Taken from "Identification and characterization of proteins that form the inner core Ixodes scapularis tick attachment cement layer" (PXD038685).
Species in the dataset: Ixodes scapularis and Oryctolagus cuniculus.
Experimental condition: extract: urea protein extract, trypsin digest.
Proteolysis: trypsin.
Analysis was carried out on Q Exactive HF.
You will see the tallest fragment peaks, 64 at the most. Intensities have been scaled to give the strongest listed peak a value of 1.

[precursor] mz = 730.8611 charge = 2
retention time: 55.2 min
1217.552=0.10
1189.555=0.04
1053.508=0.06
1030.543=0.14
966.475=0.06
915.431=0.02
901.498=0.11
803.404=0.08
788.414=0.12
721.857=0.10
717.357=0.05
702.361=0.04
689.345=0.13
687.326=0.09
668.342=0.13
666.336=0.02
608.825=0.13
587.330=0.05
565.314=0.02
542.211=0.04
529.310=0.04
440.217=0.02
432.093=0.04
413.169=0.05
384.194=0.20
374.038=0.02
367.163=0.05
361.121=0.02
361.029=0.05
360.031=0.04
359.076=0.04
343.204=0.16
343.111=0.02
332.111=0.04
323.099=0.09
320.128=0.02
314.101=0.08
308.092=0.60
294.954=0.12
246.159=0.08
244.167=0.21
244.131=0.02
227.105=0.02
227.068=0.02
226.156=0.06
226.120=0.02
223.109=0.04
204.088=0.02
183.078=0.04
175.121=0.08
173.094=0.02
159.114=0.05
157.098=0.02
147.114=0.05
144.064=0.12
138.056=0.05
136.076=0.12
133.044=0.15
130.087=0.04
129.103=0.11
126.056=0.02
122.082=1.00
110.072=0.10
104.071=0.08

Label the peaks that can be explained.
129.103 = y1-H2O+; 130.087 = y1-NH3+; 133.044 = imm(C(cam)); 147.114 = y1+; 226.156 = y2-H2O+; 227.068 = b2-H2O+; 244.167 = y2+; 314.101 = b3-H2O+; 332.111 = b3+; 413.169 = b4-H2O+; 529.310 = y4+; 542.211 = b5-H2O+; 565.314 = y9++; 608.825 = y10++; 666.336 = y11++; 689.345 = y5+; 721.857 = p-H2O++; 788.414 = y6+; 901.498 = y7+; 1030.543 = y8+; 1189.555 = a10+; 1217.552 = b10+

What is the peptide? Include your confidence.
EDSVELVC[+57.0215]REPK
Confidence: firm, 99%
Alternatives: none found

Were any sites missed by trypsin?
missed=1; after R9.

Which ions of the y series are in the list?
y1, y2, y4, y5, y6, y7, y8, y9, y10 and y11.

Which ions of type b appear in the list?
b3 and b10.

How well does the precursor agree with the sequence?
Calculated m/z: 730.8561; error: +6.8 ppm.